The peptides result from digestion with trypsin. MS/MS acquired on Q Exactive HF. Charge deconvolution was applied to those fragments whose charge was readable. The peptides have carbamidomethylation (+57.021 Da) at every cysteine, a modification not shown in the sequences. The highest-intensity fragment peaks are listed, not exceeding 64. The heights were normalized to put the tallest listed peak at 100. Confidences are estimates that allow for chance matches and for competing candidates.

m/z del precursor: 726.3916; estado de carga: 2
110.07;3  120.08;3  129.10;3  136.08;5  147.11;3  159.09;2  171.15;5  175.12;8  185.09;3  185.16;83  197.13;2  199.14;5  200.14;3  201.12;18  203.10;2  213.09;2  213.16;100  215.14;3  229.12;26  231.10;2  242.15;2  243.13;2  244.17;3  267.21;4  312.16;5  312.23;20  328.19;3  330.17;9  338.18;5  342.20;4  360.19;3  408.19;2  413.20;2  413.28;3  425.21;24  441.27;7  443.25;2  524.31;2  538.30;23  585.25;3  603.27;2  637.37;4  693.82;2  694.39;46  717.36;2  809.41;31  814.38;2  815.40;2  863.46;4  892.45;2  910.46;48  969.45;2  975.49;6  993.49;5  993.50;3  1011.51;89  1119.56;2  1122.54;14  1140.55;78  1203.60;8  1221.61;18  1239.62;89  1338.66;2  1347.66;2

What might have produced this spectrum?
LVVETTDGVISYR [0.99]

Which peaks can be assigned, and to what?
m/z 136.08: immonium Y
m/z 171.15: int VV-CO
m/z 175.12: y1
m/z 185.09: int TT-H2O
m/z 185.16: a2
m/z 199.14: int VV
m/z 201.12: int IS
m/z 203.10: int TT
m/z 213.09: int ET-H2O
m/z 213.16: b2
m/z 229.12: int VE
m/z 231.10: int ET
m/z 312.23: b3
m/z 328.19: int VVE
m/z 330.17: int VET
m/z 338.18: y2
m/z 408.19: y3-NH3
m/z 413.28: a4
m/z 425.21: y3
m/z 441.27: b4
m/z 524.31: b5-H2O
m/z 538.30: y4
m/z 637.37: y5
m/z 694.39: y6
m/z 809.41: y7
m/z 892.45: y8-H2O
m/z 910.46: y8
m/z 993.50: y9-H2O
m/z 1011.51: y9
m/z 1122.54: y10-H2O
m/z 1140.55: y10
m/z 1221.61: y11-H2O
m/z 1239.62: y11